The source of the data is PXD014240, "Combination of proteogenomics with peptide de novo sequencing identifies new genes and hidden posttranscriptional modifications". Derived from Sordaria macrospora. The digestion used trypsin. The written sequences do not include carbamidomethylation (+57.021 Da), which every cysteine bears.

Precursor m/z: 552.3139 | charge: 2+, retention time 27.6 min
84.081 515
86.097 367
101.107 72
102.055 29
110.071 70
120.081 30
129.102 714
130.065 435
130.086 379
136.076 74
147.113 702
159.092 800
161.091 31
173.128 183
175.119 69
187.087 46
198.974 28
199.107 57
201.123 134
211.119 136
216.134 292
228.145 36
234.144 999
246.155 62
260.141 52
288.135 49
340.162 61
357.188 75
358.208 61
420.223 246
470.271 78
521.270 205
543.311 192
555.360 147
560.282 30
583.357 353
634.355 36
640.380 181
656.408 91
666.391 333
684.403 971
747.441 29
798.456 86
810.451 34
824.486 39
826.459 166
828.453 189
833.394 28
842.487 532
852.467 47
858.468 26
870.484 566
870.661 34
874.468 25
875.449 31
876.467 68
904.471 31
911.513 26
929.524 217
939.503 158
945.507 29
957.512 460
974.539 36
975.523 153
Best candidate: ARELLTWSK
Probability correct: 0.99
Chemical formula: C50H82N14O14
Error: -0.2 ppm
Explained intensity: 80%
Protein: Acetyl-coenzyme A synthetase (SMACR_04207, A0A8S8ZCQ0)
Taxon: Sordaria macrospora
Measured neutral mass: 1102.613 Da
Order taken from the database: A1-R2
Peaks accounted for:
y1	147.113
y2	234.144
y3	420.223
y4	521.270
y5	634.355
y6	747.441
b2	228.145
b3	357.188
b4	470.271
b5	583.357
b6	684.403
b7	870.484
b8	957.512
y1-18	129.102
y1-17	130.086
y2-18	216.134
y7-18	858.468
b2-17	211.119
b3-17	340.162
b6-18	666.391
b7-18	852.467
b8-18	939.503
a5	555.360
a6	656.408
a7	842.487
a8	929.524
precursor-18^2+	543.311
int TW-28	260.141
int TW	288.135
imm. K-17	84.081
imm. L/I	86.097
imm. K	101.107
imm. E	102.055
imm. W	159.092